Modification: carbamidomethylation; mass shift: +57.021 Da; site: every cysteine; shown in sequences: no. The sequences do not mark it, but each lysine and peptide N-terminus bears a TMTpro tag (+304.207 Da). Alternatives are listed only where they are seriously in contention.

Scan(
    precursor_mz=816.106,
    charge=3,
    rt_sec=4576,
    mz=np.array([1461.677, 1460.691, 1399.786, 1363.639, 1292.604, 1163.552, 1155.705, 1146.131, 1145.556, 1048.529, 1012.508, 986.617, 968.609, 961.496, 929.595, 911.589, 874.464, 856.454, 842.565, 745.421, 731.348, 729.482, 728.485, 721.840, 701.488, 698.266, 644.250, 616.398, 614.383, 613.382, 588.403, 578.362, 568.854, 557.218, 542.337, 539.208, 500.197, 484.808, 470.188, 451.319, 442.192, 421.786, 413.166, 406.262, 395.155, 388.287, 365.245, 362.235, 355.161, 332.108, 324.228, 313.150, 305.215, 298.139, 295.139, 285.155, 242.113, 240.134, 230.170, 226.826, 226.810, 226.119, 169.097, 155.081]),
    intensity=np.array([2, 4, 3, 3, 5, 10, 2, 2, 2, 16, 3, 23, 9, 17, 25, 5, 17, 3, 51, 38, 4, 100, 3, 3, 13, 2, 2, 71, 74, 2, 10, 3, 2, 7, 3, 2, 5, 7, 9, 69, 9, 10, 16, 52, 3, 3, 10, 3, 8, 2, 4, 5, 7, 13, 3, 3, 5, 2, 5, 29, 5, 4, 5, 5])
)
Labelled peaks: 451.319 y1, 614.383 y2, 745.421 y3, 874.464 y4, 961.496 y5, 1048.529 y6, 1163.552 y7, 1292.604 y8, 1363.639 y9, 1460.691 y10, 406.262 b1, 616.398 b3, 729.482 b4, 842.565 b5, 929.595 b6, 986.617 b7, 856.454 y4-H2O, 721.840 y10-H2O 2+, 1012.508 y16-NH3 2+, 911.589 b6-H2O, 968.609 b7-H2O, 588.403 a3, 701.488 a4, 155.081 internal-GP, 169.097 internal-PA, 226.119 internal-GPA, 242.113 internal-SGP, 298.139 internal-PAE, 313.150 internal-SGPA, 324.228 internal-PLI, 332.108 internal-EDS, 355.161 internal-GPAE, 413.166 internal-PAED, 500.197 internal-PAEDS, 305.215 cleaved tag
Candidates, best first:
1. TPLIISGPAEDSSEMYK: secure
Elemental formula: C96[13C]14H178N20[15N]4O35S
Backbone bonds with an ion: 15 of 16
Stretches of unproven order: P2-L3

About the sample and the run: Proteins were subjected to digestion with trypsin. Tandem mass spectra were obtained on Orbitrap Fusion Lumos.